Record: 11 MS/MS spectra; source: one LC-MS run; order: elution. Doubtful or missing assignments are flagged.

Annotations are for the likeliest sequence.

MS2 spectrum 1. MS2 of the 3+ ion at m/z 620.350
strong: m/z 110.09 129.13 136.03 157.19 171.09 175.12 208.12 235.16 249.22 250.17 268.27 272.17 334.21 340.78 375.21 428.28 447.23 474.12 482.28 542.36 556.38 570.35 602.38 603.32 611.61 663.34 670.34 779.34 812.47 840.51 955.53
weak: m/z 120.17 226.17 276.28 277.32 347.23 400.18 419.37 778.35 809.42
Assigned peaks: 171.09 b2 +GL | 542.36 b5 +HAY | 129.13 y1-H2O | 110.09 Imm-H | 136.03 Imm-Y
Likeliest peptide: GLHAYTHATLVSPLHLK isolated at M+1 (confidence 0.25) / PTDKRLTIYALLDSPR (confidence 0.10)

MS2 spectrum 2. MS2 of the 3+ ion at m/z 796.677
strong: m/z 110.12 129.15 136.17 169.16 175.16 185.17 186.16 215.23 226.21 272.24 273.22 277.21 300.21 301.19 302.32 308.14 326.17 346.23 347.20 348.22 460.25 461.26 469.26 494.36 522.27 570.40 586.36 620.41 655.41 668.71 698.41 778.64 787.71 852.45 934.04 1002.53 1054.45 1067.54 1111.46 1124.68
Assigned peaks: 175.16 y1 +R | 469.26 y3 +YM | 570.40 y4 +T | 698.41 y5 +Q | 852.45 y7 +GD(-h2o) | 1054.45 y9 +SD | 1111.46 y10 +G | 620.41 y11^2 +K | 934.04 y16^2 | 1002.53 y17^2 +H | 215.23 b2 +VD | 272.24 b3 +G | 522.27 b5 +LH | 460.25 b8^2 +YFS | 110.12 Imm-H | 136.17 Imm-Y
Likeliest peptide: VDGLHYFSDDKGSDGD(-h2o)QTYMR (confidence 0.70) / VDGLHYFSDDKGSD(-h2o)GDQTYMR (confidence 0.10) / VDGLHYFSDDKGS(-h2o)DGDQTYMR (confidence 0.05)

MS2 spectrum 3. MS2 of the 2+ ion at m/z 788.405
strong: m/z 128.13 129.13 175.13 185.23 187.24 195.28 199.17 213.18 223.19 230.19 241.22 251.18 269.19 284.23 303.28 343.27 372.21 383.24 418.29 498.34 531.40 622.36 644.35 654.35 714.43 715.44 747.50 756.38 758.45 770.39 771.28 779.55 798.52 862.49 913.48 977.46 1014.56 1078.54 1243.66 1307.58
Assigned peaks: 175.13 y1 +R | 303.28 y2 +K | 418.29 y3 +D | 531.40 y4 +I | 644.35 y5 +I | 715.44 y6 +A | 862.49 y7 +M(ox) | 977.46 y8 +D | 1078.54 y9 +T | 1307.58 y11 +ND | 654.35 y11^2 | 269.19 b2 +(ac)-LL | 383.24 b3 +N | 498.34 b4 +D | 714.43 b6 +TD | 251.18 b2-H2O | 128.13 a1 | 241.22 a2 | 779.55 precursor-H2O^2
Likeliest peptide: (ac)-LLNDTDM(ox)AIIDKR (confidence 0.85)
Elemental formula: C66H114N18O24S; Calculated monoisotopic mass: 1574.7974 Da; Share of listed intensity explained: 65%; Cleavages seen: 11 of 12

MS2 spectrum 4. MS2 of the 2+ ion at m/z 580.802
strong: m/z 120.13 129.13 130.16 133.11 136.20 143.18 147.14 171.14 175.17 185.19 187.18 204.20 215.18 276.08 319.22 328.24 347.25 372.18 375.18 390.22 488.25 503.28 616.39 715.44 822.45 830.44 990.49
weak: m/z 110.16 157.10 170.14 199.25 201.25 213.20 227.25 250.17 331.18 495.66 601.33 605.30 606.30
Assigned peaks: 147.14 y1 +K | 204.20 y2 +G | 319.22 y3 +N(deam) | 390.22 y4 +A | 503.28 y5 +L | 616.39 y6 +L | 715.44 y7 +V | 830.44 y8 +D | 990.49 y9 +C(cam) | 171.14 b2 +GI | 331.18 b3 +C(cam) | 129.13 y1-H2O | 372.18 y4-H2O | 143.18 a2
Likeliest peptide: GIC(cam)DVLLAN(deam)GK (confidence 0.99)
Elemental formula: C49H85N13O17S; Calculated monoisotopic mass: 1159.5907 Da; Share of listed intensity explained: 57%; Cleavages seen: 9 of 10

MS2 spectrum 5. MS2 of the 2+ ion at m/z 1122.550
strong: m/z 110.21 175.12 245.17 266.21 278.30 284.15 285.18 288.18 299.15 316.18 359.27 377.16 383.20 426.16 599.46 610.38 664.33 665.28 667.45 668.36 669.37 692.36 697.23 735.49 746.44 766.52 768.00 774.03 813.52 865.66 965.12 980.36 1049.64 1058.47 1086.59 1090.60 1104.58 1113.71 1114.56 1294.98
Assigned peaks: 284.15 y2 +HK | 383.20 y3 +V | 610.38 y5 +NI | 667.45 y6 +G | 766.52 y7 +V | 865.66 y8 +V | 980.36 y9 +D | 1294.98 y12 +GKE | 965.12 y17^2 | 316.18 b2 +WE | 692.36 b5 +YNV | 1049.64 b18^2 | 266.21 y2-H2O | 768.00 y14-H2O^2 | 288.18 a2 | 664.33 a5 | 1113.71 precursor-H2O^2 | 110.21 Imm-H | 668.36 y6 iso1
Likeliest peptide: WEYNVQ(deam)EGKEDVVGNIVHK (confidence 0.80) / WEYN(deam)VQEGKEDVVGNIVHK (confidence 0.15)

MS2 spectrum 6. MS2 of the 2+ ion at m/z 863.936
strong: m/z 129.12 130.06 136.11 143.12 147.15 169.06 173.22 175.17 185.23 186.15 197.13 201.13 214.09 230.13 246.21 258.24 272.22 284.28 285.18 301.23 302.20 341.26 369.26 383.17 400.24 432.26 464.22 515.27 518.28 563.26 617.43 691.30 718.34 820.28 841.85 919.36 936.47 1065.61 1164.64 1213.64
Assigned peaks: 147.15 y1 +K | 246.21 y2 +V | 432.26 y4 +GE | 617.43 y5 +K(cam) | 718.34 y6 +T | 936.47 y8 +AF | 1065.61 y9 +E | 1164.64 y10 +V | 214.09 b2 +VN | 285.18 b3 +A | 400.24 b4 +D | 563.26 b5 +Y | 129.12 y1-H2O | 197.13 b2-NH3 | 383.17 b4-NH3 | 186.15 a2 | 136.11 Imm-Y
Likeliest peptide: VNADYVEAFTK(cam)GEVK (confidence 0.75)

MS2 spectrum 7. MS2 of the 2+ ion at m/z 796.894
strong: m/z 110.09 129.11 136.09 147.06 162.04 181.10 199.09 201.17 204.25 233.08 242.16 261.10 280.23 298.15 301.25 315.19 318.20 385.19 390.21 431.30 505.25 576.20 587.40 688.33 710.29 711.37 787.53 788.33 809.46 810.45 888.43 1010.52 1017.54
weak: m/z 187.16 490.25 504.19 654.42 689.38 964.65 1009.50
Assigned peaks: 147.06 y1 +K | 204.25 y2 +G | 318.20 y3 +N | 431.30 y4 +I | 587.40 y6 +GV | 688.33 y7 +T | 787.53 y8 +V | 1017.54 y10 +ET | 261.10 b2 +(+26)-AY | 390.21 b3 +E | 505.25 b4 +D | 576.20 b5 +A | 129.11 y1-H2O | 187.16 y2-NH3 | 301.25 y3-NH3 | 233.08 a2 | 888.43 y9 or b8-NH3 | 136.09 Imm-Y | 689.38 y7 iso1
Likeliest peptide: (+26)-AYEDAETVTGVINGK (confidence 0.90)
Calculated monoisotopic mass: 1591.7730 Da; Share of listed intensity explained: 62%; Cleavages seen: 11 of 14

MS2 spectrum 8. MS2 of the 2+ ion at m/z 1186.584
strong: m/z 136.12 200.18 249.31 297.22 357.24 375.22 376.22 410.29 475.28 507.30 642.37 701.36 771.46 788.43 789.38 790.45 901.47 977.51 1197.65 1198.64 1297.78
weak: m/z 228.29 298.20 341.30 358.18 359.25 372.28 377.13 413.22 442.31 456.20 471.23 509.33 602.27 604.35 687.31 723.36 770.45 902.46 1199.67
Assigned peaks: 376.22 y3 +NDK | 475.28 y4 +V | 788.43 y7 +PSE | 901.47 y8 +I | 1197.65 y11 +PAQ | 507.30 b4 | 977.51 b9 | 770.45 y7-H2O | 771.46 y7-NH3 | 375.22 b3-NH3 | 249.31 a2 | 902.46 y8 iso1
Likeliest peptide: YIDDN(deam)GAQVVVPAQIPSEVNDK (confidence 0.55) / YIDDNGAQ(deam)VVVPAQIPSEVNDK (confidence 0.10) / YIDDNGAQVVVPAQ(deam)IPSEVNDK (confidence 0.10)

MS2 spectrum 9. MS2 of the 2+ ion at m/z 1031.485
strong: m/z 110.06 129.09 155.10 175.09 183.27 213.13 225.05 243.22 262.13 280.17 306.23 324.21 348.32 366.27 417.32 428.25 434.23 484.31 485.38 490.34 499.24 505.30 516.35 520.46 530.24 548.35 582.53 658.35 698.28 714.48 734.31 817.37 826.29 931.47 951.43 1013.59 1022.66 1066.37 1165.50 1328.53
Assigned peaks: 175.09 y1 +R | 490.34 y3 +WE | 951.43 y6 +QW(diox)D | 1066.37 y7 +D | 1165.50 y8 +V | 1328.53 y9 +Y | 714.48 y10^2 +V | 826.29 y12^2 +HS | 931.47 y14^2 +PL | 548.35 b5 | 734.31 b7 +SV | 817.37 y12-H2O^2 | 183.27 b2-H2O | 280.17 b3-H2O | 530.24 b5-H2O | 1022.66 precursor-H2O^2 | 110.06 Imm-H
Likeliest peptide: LSPLHSVYVDQW(diox)DWER (confidence 0.80) / LSPLHSVYVDQWDW(diox)ER (confidence 0.05)

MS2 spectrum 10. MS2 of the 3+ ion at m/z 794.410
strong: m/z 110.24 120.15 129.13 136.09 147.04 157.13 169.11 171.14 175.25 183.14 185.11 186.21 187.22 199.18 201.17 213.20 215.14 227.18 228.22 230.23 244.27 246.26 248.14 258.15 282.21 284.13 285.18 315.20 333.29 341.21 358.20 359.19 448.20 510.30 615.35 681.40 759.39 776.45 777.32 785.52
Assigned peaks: nothing assigned
Likeliest peptide: no confident match

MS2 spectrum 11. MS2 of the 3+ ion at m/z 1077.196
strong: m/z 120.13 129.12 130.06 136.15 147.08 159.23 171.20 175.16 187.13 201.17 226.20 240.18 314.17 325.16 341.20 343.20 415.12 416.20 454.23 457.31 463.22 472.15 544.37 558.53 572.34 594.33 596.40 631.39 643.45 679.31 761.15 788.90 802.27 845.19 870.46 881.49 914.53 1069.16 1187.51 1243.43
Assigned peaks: nothing assigned
Likeliest peptide: unidentified

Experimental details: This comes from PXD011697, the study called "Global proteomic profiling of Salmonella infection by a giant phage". The sample was taken from Salmonella phage SPN3US. Conditions of this sample: material: cells; medium: M9CA medium with glucose. Digestion was done with trypsin. Acquisition instrument: Orbitrap Fusion Lumos. Low-resolution MS/MS; allow 0.5 m/z on fragment masses.